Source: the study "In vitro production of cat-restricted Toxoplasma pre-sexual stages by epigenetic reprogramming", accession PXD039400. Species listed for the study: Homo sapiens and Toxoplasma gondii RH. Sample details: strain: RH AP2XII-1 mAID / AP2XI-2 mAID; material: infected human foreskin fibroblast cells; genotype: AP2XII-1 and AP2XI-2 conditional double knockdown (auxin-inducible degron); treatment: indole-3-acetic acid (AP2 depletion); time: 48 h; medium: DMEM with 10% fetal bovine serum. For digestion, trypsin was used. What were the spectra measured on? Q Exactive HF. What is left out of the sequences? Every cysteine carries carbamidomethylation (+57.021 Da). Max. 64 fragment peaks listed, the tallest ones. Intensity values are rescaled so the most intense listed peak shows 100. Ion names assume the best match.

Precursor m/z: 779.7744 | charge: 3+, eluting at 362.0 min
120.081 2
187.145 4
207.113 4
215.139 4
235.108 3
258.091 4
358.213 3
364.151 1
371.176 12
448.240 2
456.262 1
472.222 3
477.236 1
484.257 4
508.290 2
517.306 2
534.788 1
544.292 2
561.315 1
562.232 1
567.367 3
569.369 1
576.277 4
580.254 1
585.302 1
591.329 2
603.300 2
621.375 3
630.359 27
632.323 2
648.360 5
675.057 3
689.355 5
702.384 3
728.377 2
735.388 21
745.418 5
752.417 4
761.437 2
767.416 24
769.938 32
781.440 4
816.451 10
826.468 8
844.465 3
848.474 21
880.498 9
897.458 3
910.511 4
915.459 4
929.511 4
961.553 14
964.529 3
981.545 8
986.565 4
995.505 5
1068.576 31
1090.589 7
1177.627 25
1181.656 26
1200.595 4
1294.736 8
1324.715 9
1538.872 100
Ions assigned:
y6 630.36
y7 767.42
y8 880.50
y9 981.55
y10 1068.58
y10++ 534.79
y11 1181.66
y11++ 591.33
y12 1294.74
y14 1538.87
y14++ 769.94
y15++ 826.47
b2 215.14
y9-NH3 964.53
y14-NH3++ 761.44
b7-H2O 781.44
a2 187.15
int PC 258.09
int LPF 358.21
int PCL 371.18
int LTPC 472.22
int PCLL 484.26
int PCLLPF 728.38
imm(F) 120.08
Peptide matches:
  TLTPCLLPFLLSTLHPTSAVR: firm
Mods: only the fixed ones
Calculated mass: 2336.2926 Da
Precursor error: +3.7 ppm
Protein match: HEAT repeat-containing protein 1 (BN1205_095120, B6KAG9)
Observed mass: 2336.301 Da
Likely co-fragmented peptide: SFFSEIISSISDVK (2+, m/z 779.91): b2 235.11, y4 448.24, y7 735.39, y8 848.47, y9 961.55, y10 1090.59, y11 1177.63